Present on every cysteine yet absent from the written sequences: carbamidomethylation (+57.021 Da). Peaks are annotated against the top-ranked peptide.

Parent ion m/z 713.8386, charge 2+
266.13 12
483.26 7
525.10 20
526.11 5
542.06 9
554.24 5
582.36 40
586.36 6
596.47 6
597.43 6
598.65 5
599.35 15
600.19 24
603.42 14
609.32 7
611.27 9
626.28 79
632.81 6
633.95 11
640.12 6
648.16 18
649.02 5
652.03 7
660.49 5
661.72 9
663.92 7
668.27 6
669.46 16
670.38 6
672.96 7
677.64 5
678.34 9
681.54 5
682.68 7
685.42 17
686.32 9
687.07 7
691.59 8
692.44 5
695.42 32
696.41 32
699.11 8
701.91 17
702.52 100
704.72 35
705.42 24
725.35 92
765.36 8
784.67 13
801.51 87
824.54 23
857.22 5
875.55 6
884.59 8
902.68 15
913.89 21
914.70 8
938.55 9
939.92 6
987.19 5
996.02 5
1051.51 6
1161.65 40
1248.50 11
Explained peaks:
  702.52 b6+
  725.35 y6+
  801.51 b7+
  626.28 y5+
  1161.65 b10+
  704.72 prec-H2O++
  824.54 y7+
  525.10 y4+
  685.42 b6-NH3+
  902.68 b8+
  603.42 b5+
  266.13 y2+
  1248.50 b11+
  938.55 y8+
  686.32 b6-NH3+ iso1
  884.59 b8-H2O+
  586.36 b5-NH3+
  1051.51 y9+
  526.11 y4+ iso1
First choice: IDFLNVVTCVSC - 0.99
PTMs: only the fixed ones | Chemical formula: C61H99N15O20S2 | Calculated mass: 1425.6632 Da | Precursor error: -0.4 ppm | Matched intensity: 55% | Bond coverage: 8 of 11 | Protein's organism: Homo sapiens | Observed mass: 1425.663 Da | Termini: one end was not made by the enzyme | Residues the ladder does not order: I1-F3, C9-V10

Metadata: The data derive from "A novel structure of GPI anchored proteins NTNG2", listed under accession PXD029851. Sample species: Homo sapiens. HA-NTNG2 expressed in Expi293F cells, released by PI-PLC, affinity-purified, SDS-PAGE, in-gel chymotrypsin digestion; nano reversed-phase C18 LC-MS/MS on LTQ Orbitrap Velos. Sample conditions: strain: Expi293F; material: purified protein from PI-PLC-released cell supernatant; genotype: transient expression of HA-NTNG2; extract: HA affinity purification, in-gel chymotrypsin digest. The enzyme used for digestion was chymotrypsin. The data come from LTQ Orbitrap Velos. Fragment masses are of low resolution, good to about 0.5 m/z.